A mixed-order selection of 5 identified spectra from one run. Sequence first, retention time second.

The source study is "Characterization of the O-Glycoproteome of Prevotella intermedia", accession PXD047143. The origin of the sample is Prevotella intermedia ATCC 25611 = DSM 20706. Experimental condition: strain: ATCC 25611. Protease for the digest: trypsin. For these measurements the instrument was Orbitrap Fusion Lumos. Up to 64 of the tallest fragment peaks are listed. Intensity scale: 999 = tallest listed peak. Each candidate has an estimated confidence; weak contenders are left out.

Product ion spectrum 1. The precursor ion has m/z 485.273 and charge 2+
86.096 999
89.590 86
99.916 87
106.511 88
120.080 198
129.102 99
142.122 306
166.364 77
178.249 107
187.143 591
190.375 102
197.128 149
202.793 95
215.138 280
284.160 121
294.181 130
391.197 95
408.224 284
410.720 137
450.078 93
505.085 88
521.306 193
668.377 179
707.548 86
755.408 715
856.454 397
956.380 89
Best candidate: LTSFLNFK - high, 99%
Fragment ions: 86.096 (immonium L/I); 120.080 (immonium F); 129.102 (y1-H2O+); 187.143 (a2+); 197.128 (b2-H2O+); 215.138 (b2+); 284.160 (b3-H2O+); 294.181 (y2+); 391.197 (y3-NH3+); 408.224 (y3+); 521.306 (y4+); 668.377 (y5+); 755.408 (y6+); 856.454 (y7+)
Recorded at 42.7 min

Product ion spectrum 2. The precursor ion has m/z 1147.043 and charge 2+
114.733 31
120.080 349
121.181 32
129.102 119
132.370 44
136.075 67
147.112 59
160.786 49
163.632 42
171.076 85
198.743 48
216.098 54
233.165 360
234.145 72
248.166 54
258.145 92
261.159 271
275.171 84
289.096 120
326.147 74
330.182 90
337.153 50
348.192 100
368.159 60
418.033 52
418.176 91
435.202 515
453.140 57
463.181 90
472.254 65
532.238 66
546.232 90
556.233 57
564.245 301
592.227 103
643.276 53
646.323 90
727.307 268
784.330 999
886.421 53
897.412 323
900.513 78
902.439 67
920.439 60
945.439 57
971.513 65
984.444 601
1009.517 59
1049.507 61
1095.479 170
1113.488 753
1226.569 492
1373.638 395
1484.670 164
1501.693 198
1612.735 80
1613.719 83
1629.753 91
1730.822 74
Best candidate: FLSTGGTQQFIESLGYEC(+57.02)QK - high, 99%
Fragment ions: 120.080 (immonium F); 129.102 (y1-H2O+); 136.075 (immonium Y); 147.112 (y1+); 216.098 (internal TGG); 233.165 (a2+); 258.145 (y2-NH3+); 261.159 (b2+); 275.171 (y2+); 289.096 (internal C(+57.02)Q); 330.182 (b3-H2O+); 348.192 (b3+); 418.176 (y3-NH3+); 435.202 (y3+); 453.140 (internal YEC(+57.02)); 546.232 (y4-H2O+); 564.245 (y4+); 646.323 (b7-H2O+); 727.307 (y5+); 784.330 (y6+); 897.412 (y7+); 902.439 (b9-H2O+); 920.439 (b9+); 984.444 (y8+); 1049.507 (b10-H2O+); 1095.479 (y9-H2O+); 1113.488 (y9+); 1226.569 (y10+); 1373.638 (y11+); 1484.670 (y12-NH3+); 1501.693 (y12+); 1612.735 (y13-NH3+); 1629.753 (y13+)
Recorded at 48.6 min

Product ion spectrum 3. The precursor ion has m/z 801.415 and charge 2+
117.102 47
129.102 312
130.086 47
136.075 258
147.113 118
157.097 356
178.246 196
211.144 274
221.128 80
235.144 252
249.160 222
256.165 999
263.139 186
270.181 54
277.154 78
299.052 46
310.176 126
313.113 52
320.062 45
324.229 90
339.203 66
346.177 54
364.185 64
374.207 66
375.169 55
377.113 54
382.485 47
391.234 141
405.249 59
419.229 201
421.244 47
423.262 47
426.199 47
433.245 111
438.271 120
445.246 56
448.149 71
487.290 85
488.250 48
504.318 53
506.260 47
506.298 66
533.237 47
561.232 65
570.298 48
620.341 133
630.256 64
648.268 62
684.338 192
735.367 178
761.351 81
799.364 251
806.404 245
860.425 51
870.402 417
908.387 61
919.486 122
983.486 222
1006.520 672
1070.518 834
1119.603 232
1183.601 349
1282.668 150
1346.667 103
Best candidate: GVVYISLADNM(+15.99)LYK - high, 99%
Fragment ions: 129.102 (a2+); 130.086 (y1-NH3+); 136.075 (immonium Y); 147.113 (y1+); 157.097 (b2+); 235.144 (internal VY-CO); 249.160 (internal YI-CO); 256.165 (b3+); 263.139 (internal VY); 277.154 (internal YI); 310.176 (y2+); 346.177 (internal YIS-H2O); 364.185 (internal YIS); 375.169 (internal NM(+15.99)L); 377.113 (internal DNM(+15.99)); 391.234 (a4+); 405.249 (y3-H2O+); 419.229 (b4+); 423.262 (y3+); 448.149 (internal ADNM(+15.99)); 506.298 (y4-CH4SO+); 570.298 (y4+); 620.341 (y5-CH4SO+); 684.338 (y5+); 735.367 (y6-CH4SO+); 799.364 (y6+); 806.404 (y7-CH4SO+); 870.402 (y7+); 919.486 (y8-CH4SO+); 983.486 (y8+); 1006.520 (y9-CH4SO+); 1070.518 (y9+); 1119.603 (y10-CH4SO+); 1183.601 (y10+); 1282.668 (y11-CH4SO+); 1346.667 (y11+)
Recorded at 45.5 min

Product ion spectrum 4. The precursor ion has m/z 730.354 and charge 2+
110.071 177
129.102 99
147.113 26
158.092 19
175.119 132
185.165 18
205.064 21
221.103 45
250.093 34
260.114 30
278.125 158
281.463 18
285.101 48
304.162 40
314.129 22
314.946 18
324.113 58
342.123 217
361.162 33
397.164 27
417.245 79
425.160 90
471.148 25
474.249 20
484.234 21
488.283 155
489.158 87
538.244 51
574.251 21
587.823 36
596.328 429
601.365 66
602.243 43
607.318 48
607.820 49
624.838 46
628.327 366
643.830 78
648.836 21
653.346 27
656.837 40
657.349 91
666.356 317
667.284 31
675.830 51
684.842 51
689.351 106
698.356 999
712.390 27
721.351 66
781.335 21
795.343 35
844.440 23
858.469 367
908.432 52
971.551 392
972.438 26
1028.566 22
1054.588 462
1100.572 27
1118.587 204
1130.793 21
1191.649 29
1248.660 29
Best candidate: M(+15.99)GHM(+15.99)IEQIALER - high, 99%
Fragment ions: 110.071 (immonium H); 158.092 (y1-NH3+); 175.119 (y1+); 205.064 (b2+); 278.125 (b3-CH4SO+); 285.101 (internal HM(+15.99)); 304.162 (y2+); 314.129 (a3+); 324.113 (b3-H2O+); 342.123 (b3+); 417.245 (y3+); 425.160 (b4-CH4SO+); 471.148 (b4-H2O+); 488.283 (y4+); 489.158 (b4+); 538.244 (b5-CH4SO+); 574.251 (a5+); 596.328 (y10-CH4SO++); 601.365 (y5+); 602.243 (b5+); 624.838 (y11-CH4SO++); 628.327 (y10++); 656.837 (y11++); 667.284 (b6-CH4SO+); 698.356 (prec-CH4SO++); 721.351 (prec-H2O++); 795.343 (b7-CH4SO+); 858.469 (y7+); 908.432 (b8-CH4SO+); 971.551 (y8+); 1054.588 (y9-CH4SO+); 1100.572 (y9-H2O+); 1118.587 (y9+); 1191.649 (y10-CH4SO+)
Recorded at 28.8 min

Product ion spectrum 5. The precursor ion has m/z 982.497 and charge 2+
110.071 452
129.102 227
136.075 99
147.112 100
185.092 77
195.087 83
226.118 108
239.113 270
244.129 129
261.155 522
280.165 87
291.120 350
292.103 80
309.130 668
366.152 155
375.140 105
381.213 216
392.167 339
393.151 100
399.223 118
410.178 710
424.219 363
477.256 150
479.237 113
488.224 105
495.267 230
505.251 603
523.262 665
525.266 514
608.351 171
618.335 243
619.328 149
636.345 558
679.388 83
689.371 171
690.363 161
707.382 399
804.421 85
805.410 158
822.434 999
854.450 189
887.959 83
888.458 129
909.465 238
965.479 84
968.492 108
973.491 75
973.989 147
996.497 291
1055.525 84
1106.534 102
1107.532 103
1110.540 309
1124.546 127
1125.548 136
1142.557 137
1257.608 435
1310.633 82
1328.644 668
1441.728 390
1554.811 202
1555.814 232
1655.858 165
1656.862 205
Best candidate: NGHTLLAFNSSPSLTYNK - high, 99%
Fragment ions: 110.071 (immonium H); 129.102 (y1-H2O+); 136.075 (immonium Y); 147.112 (y1+); 185.092 (internal SP); 195.087 (internal GH); 239.113 (internal HT); 244.129 (y2-NH3+); 261.155 (y2+); 291.120 (b3-H2O+); 292.103 (b3-NH3+); 309.130 (b3+); 392.167 (b4-H2O+); 393.151 (b4-NH3+); 399.223 (internal PSLT); 410.178 (b4+); 424.219 (y3+); 495.267 (a5+); 505.251 (b5-H2O+); 523.262 (b5+); 525.266 (y4+); 608.351 (a6+); 618.335 (b6-H2O+); 636.345 (b6+); 679.388 (a7+); 689.371 (b7-H2O+); 707.382 (b7+); 804.421 (y7-H2O+); 805.410 (y7-NH3+); 822.434 (y7+); 854.450 (b8+); 887.959 (y16-H2O++); 888.458 (y16-NH3++); 909.465 (y8+); 968.492 (b9+); 973.491 (prec-H2O++); 973.989 (prec-NH3++); 996.497 (y9+); 1055.525 (b10+); 1110.540 (y10+); 1124.546 (b11-H2O+); 1125.548 (b11-H2O+ isotope); 1142.557 (b11+); 1257.608 (y11+); 1310.633 (y12-H2O+); 1328.644 (y12+); 1441.728 (y13+); 1554.811 (y14+); 1555.814 (y14+ isotope); 1655.858 (y15+); 1656.862 (y15+ isotope)
Recorded at 37.6 min